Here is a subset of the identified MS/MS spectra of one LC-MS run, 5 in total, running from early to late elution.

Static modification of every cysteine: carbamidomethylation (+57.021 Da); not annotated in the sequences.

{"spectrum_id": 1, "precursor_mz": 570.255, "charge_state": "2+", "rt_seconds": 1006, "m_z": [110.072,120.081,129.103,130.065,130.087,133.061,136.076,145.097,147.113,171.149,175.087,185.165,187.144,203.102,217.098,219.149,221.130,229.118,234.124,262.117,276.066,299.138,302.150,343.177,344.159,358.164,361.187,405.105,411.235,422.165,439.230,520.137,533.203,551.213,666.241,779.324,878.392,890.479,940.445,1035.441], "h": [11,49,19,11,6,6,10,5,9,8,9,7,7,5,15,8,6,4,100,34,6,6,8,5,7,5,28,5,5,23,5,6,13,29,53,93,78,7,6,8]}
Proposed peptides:
1. NFVIDECDK (99%)
Modifications: only the fixed ones; Bond coverage: 5 of 8; Observed mass: 1138.495 Da
What each peak is: y1 147.113, y4 551.213, y5 666.241, y6 779.324, y7 878.392, b2 262.117, b3 361.187, y1-H2O 129.103, y1-NH3 130.087, y4-H2O 533.203, b3-H2O 343.177, b3-NH3 344.159, a2 234.124, internal ID 229.118, internal CD 276.066, internal DEC 405.105, internal DECD 520.137, imm. F 120.081

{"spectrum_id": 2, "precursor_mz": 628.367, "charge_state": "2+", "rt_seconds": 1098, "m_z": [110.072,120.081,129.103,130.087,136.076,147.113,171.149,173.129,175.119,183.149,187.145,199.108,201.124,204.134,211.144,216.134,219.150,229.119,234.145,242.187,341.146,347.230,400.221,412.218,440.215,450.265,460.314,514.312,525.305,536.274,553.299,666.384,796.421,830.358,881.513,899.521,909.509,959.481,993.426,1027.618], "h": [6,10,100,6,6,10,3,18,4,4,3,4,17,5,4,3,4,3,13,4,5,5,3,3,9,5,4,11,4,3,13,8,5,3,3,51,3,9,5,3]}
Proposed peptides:
1. DLKPENVLISK (99%)
Modifications: none; Bond coverage: 6 of 10; Observed mass: 1254.719 Da
What each peak is: y1 147.113, y2 234.145, y3 347.230, y4 460.314, y8 899.521, y8²⁺ 450.265, y9 1027.618, y9²⁺ 514.312, b2 229.119, b7 796.421, b8 909.509, y1-H2O 129.103, y1-NH3 130.087, y2-H2O 216.134, y8-H2O 881.513, a2 201.124, internal PEN 341.146, internal PENV 440.215, internal PENVL 553.299, internal PENVLI 666.384

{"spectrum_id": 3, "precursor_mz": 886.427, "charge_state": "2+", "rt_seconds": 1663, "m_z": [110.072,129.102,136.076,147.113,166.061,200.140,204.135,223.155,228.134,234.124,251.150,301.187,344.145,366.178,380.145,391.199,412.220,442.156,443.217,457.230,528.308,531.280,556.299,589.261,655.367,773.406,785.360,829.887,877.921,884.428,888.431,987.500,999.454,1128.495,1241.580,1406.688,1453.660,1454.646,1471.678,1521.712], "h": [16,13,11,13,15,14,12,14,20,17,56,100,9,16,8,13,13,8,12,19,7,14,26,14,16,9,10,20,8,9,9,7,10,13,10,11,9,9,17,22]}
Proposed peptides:
1. LHDGTNFVDEITEPGK (99%)
Modifications: none; Bond coverage: 11 of 15; Observed mass: 1770.839 Da
What each peak is: y1 147.113, y2 204.135, y3 301.187, y5 531.280, y7 773.406, y8 888.431, y9 987.500, y13 1406.688, y14 1521.712, y15²⁺ 829.887, b2 251.150, b3 366.178, b7 785.360, b8 884.428, b9 999.454, b10 1128.495, b11 1241.580, b13 1471.678, y1-H2O 129.102, y4-H2O 412.220, b13-H2O 1453.660, b13-NH3 1454.646, a2 223.155, prec-NH3²⁺ 877.921, internal VDE 344.145, internal VDEI 457.230, imm. H 110.072

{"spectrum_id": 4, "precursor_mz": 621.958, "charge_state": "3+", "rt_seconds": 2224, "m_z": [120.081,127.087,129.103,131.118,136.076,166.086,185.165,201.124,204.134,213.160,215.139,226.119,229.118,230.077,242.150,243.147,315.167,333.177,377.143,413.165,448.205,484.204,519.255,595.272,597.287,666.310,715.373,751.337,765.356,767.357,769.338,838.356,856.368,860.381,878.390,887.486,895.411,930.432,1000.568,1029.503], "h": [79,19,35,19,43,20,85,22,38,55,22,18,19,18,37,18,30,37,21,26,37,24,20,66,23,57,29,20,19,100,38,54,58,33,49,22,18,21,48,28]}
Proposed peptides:
1. APEGELGDSLQTAFDEGK (99%)
Modifications: none; Bond coverage: 11 of 17; Observed mass: 1862.852 Da
What each peak is: y2 204.134, y3 333.177, y4 448.205, y5 595.272, y6 666.310, y7 767.357, y8 895.411, b5 484.204, b6 597.287, b8 769.338, b9 856.368, y1-H2O 129.103, y3-H2O 315.167, y8-NH3 878.390, b9-H2O 838.356, internal SL 201.124, internal LQ 242.150, internal PEGE 413.165, imm. F 120.081

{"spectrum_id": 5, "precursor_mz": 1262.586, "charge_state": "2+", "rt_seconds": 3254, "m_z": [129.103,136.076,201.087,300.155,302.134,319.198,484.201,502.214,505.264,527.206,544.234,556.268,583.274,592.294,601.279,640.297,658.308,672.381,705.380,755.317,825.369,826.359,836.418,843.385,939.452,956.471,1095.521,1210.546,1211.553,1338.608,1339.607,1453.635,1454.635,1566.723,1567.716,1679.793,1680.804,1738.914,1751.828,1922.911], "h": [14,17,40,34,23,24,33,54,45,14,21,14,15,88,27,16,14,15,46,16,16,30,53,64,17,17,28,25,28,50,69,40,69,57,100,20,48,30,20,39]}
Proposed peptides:
1. AEVSDVGNAVLDGADCVM[Oxidation]LSGETAK (85%)
2. anything else (15%)
Modifications: oxidation on M18; Bond coverage: 10 of 24; Observed mass: 2523.157 Da
What each peak is: y3 319.198, y5 505.264, y6 592.294, y7 705.380, b2 201.087, b3 300.155, b5 502.214, b6 601.279, b7 658.308, b9 843.385, y1-H2O 129.103, b5-H2O 484.201, b6-H2O 583.274, b7-H2O 640.297, b8-NH3 755.317, b9-H2O 825.369, b9-NH3 826.359, internal VSD 302.134

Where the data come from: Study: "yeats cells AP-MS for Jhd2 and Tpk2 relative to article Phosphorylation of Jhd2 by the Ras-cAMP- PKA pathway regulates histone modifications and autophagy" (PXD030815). Origin (species): Saccharomyces cerevisiae. The study asks how glucose availability, via the Ras-cAMP-PKA pathway, regulates histone H3K4 trimethylation through phosphorylation of the demethylase Jhd2 by the PKA subunit Tpk2. Affinity purification-mass spectrometry of tagged Jhd2 and Tpk2 from yeast was used to find interacting proteins and to map Jhd2 phosphorylation sites (S321, S340). Conditions of this sample: material: affinity-purified protein complexes from cell lysate; medium: YPD rich medium; time: grown to OD600 1.0; extract: anti-FLAG or IgG bead affinity purification, on-bead trypsin digest. The protease used was trypsin. Instrument: Q Exactive HF, HCD.